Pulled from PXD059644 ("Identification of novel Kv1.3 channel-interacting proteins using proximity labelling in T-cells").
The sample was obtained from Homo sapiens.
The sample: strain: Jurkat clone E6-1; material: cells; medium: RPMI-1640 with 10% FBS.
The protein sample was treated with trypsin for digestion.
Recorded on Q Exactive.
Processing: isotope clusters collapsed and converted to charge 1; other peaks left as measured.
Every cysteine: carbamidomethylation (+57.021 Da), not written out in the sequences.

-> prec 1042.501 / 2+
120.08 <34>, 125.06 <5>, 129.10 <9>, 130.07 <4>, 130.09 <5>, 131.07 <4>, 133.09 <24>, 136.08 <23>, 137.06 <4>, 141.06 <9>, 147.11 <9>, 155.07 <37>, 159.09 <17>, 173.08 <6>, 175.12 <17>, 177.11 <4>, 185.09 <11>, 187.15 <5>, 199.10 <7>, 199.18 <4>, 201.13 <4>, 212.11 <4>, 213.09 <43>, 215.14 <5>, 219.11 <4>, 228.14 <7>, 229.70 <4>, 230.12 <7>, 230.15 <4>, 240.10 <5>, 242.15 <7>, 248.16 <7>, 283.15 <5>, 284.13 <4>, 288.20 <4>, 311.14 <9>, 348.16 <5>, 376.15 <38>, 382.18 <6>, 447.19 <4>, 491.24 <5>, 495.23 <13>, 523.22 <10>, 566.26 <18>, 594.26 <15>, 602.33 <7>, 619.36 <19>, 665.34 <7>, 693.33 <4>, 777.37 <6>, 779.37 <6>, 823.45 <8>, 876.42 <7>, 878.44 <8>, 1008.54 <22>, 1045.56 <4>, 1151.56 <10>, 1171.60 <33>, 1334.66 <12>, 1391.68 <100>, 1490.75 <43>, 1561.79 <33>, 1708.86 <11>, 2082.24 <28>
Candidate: PDYFAVGYYGQGFPSFLR (very high, 99%)
Chemical formula: C102H134N22O26; Calculated monoisotopic mass: 2082.9840 Da; Explained intensity: 67%; Bond coverage: 12 of 17; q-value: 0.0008; Organism: Homo sapiens; Order not fixed by the main ion series: P1-D2, G10-Q11, G12-F13, P14-F16
Ion assignments: 1391.68 = y12+; 1490.75 = y13+; 213.09 = b2+; 376.15 = b3+; 120.08 = imm(F); 1561.79 = y14+; 1171.60 = y10+; 136.08 = imm(Y); 1008.54 = y9+; 619.36 = y5+; 566.26 = a5+; 175.12 = y1+; 594.26 = b5+; 495.23 = a4+; 1334.66 = y11+; 185.09 = a2+; 1708.86 = y15+; 523.22 = b4+; 311.14 = internal YF; 823.45 = y7+; 228.14 = internal AVG; 665.34 = a6+; 602.33 = y5-NH3+; 382.18 = internal YFA; 348.16 = a3+; 283.15 = internal YF-CO; 288.20 = y2+; 219.11 = internal FA; 693.33 = b6+